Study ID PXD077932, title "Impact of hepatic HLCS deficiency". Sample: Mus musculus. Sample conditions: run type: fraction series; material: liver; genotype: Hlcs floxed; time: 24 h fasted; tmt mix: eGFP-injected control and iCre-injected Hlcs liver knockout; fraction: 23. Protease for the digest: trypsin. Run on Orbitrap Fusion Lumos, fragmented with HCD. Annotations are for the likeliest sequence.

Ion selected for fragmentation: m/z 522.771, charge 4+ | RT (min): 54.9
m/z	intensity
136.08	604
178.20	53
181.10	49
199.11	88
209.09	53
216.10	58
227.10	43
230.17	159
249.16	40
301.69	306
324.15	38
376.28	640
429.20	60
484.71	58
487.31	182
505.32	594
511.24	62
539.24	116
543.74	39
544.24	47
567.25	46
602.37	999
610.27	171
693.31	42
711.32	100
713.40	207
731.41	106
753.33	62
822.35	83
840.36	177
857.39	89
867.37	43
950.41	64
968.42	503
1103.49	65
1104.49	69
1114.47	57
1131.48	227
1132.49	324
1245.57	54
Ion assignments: 376.28 (y1 +K[+229.1629]) | 505.32 (y2 +E) | 602.37 (y3 +P) | 301.69 (y3^2) | 731.41 (y4 +E) | 216.10 (b2 +TN) | 539.24 (b4 +WH) | 610.27 (b5 +A) | 711.32 (b6 +T) | 840.36 (b7 +E) | 968.42 (b8 +Q) | 484.71 (b8^2) | 1131.48 (b9 +Y) | 487.31 (y2-H2O) | 713.40 (y4-H2O) | 693.31 (b6-H2O) | 822.35 (b7-H2O) | 950.41 (b8-H2O) | 511.24 (a4) | 1103.49 (a9) | 199.11 (int EP-CO) | 209.09 (int EP-H2O) | 227.10 (int EP) | 324.15 (int WH) | 136.08 (immonium Y) | 230.17 (cleaved tag) | 1104.49 (a9 M+1)
Rank 1: TNWHATEQYIIEPEK[+229.1629]
How sure: 99%
Also possible: nothing close
Modifications: a TMT 6/10/11-plex tag on K15
Elemental formula: C92[13C]4H143N22[15N]O29
Monoisotopic mass: 2087.0527 Da
Share of listed intensity explained: 86%
Cleavages seen: 11 of 14
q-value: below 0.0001